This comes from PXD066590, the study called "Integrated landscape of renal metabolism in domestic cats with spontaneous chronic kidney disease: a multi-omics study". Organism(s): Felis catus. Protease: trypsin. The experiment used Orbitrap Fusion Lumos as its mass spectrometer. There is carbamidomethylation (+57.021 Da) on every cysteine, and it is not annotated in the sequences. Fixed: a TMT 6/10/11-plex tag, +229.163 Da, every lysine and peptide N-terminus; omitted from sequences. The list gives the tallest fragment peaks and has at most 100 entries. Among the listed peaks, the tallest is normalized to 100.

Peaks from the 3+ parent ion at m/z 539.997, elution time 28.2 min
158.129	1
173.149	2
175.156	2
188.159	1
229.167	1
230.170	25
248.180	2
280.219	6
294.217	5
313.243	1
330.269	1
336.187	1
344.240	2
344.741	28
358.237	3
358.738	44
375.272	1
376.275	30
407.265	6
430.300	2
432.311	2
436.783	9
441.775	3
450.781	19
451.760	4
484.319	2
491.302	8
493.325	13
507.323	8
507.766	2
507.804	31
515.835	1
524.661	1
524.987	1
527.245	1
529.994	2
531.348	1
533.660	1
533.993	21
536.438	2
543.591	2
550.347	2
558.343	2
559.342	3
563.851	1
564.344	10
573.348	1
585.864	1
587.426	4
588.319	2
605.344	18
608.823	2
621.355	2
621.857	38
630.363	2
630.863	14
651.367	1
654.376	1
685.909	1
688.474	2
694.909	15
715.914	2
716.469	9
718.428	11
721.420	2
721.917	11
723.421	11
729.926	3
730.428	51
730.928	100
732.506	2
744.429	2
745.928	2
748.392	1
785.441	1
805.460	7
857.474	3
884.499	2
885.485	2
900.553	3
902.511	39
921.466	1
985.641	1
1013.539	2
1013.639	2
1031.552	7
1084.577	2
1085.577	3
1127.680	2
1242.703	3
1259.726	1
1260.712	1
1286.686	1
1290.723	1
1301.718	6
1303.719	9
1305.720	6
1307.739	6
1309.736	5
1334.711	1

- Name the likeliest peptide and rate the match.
  KEPSLNDK
Conf.: very strong

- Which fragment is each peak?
  tag ion 230.170
b1++ 294.217
b2++ 358.738
y1 376.275
b3++ 407.265
b4-H2O++ 441.775
b4++ 450.781
y6++ 451.760
y2 491.302
b5++ 507.323
y7-NH3++ 507.766
internal PSLND 527.245
prec-H2O+++ 533.993
b6++ 564.344
b1 587.426
y3-NH3 588.319
y3 605.344
b7++ 621.857
a2 688.474
b2 716.469
y4 718.428
y5 805.460
y6-H2O 884.499
y6-NH3 885.485
b4 900.553
y6 902.511
a5 985.641
y7-H2O 1013.539
b5 1013.639
y7 1031.552
b6 1127.680
b7 1242.703

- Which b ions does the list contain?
  b1, b2, b3, b4, b5, b6 and b7.